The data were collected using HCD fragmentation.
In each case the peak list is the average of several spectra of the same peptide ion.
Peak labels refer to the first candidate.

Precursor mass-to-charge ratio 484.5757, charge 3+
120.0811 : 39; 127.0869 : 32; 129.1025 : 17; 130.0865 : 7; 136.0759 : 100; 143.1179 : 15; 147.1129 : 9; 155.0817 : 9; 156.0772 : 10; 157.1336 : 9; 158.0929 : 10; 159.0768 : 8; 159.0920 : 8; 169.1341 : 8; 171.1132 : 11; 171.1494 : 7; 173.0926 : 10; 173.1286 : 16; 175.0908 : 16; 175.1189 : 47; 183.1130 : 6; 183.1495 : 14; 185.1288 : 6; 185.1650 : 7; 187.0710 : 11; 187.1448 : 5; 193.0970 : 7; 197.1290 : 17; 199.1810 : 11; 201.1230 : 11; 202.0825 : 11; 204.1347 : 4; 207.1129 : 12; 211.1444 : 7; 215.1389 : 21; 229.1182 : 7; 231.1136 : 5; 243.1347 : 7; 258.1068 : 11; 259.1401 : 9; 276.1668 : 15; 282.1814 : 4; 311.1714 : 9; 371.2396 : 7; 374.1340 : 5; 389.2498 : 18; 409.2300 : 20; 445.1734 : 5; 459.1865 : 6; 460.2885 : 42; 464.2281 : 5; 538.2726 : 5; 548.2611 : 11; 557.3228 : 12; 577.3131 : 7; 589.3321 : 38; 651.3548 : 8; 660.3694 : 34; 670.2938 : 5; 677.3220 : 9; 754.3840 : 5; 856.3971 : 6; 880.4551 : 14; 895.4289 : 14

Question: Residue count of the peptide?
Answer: It has 14 residues.

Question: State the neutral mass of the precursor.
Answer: Result 1450.705 Da; calc: (m/z − 1.00728) × 3.

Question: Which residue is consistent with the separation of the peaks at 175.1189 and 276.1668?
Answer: For a gap of 101.0479, the match is threonine (T), with residue mass 101.0477.

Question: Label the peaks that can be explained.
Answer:
m/z 175.1189: y_1 +R
m/z 276.1668: y_2 +T
m/z 389.2498: y_3 +L
m/z 460.2885: y_4 +A
m/z 589.3321: y_5 +E
m/z 660.3694: y_6 +A
m/z 880.4551: y_8 +GY
m/z 202.0825: b_2 +NS
m/z 459.1865: b_5 +DAA
m/z 158.0929: y_1-NH3
m/z 259.1401: y_2-NH3
m/z 371.2396: y_3-H2O
m/z 258.1068: int DAA
m/z 136.0759: imm(Y)

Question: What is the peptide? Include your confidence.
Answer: NSDAALGYAEALTR
Estimated confidence: near certain, 99%

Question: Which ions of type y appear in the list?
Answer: y1, y2, y3, y4, y5, y6 and y8.

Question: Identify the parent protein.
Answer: Cytochrome c-type biogenesis protein CcmH (ccmH, P0ABM9), residues 255 to 268.

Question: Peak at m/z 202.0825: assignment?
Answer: Assignment for m/z 202.0825: b_2, i.e. the first 2 residues (NS), charge 1+.

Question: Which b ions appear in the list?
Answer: b2 and b5.